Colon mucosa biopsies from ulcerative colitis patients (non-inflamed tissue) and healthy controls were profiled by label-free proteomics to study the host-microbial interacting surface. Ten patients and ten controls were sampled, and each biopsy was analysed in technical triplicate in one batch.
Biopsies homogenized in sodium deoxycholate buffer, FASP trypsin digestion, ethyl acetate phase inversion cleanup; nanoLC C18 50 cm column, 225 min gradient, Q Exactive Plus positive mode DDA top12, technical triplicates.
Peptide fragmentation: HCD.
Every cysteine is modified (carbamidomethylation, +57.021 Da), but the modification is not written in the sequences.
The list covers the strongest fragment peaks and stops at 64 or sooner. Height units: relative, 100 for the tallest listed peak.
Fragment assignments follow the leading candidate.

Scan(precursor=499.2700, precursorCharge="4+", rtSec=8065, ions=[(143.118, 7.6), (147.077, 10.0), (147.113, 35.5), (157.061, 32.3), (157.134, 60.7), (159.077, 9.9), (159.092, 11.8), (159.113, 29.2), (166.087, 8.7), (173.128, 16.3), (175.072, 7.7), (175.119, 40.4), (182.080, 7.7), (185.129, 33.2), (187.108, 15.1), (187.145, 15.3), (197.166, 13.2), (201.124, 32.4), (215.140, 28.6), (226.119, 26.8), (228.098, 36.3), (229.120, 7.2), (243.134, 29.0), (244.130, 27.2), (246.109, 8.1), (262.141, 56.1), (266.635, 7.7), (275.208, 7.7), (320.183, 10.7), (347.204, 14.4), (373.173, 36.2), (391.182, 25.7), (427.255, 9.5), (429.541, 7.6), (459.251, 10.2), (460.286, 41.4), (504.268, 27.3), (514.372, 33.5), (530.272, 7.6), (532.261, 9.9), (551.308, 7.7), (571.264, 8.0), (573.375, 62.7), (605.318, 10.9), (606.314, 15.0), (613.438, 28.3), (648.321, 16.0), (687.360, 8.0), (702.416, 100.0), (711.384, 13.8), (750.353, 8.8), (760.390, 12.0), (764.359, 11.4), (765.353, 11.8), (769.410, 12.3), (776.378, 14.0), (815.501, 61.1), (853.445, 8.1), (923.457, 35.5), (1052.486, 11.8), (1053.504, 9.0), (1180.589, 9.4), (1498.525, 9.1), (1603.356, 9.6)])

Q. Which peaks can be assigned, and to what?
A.
- 147.113: y1
- 159.113: a2
- 187.108: b2
- 228.098: internal-SSA-H2O
- 244.130: y2-H2O
- 246.109: internal-SSA
- 262.141: y2
- 373.173: y3-H2O
- 391.182: y3
- 504.268: y4
- 605.318: y5
- 711.384: y12²⁺
- 760.390: y13-NH3²⁺
- 776.378: y7
- 923.457: y8
- 1052.486: y9
- 1180.589: y10

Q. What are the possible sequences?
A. {"VSSALDKLKEFGNTLEDK": "99%"}

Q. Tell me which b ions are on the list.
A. b2.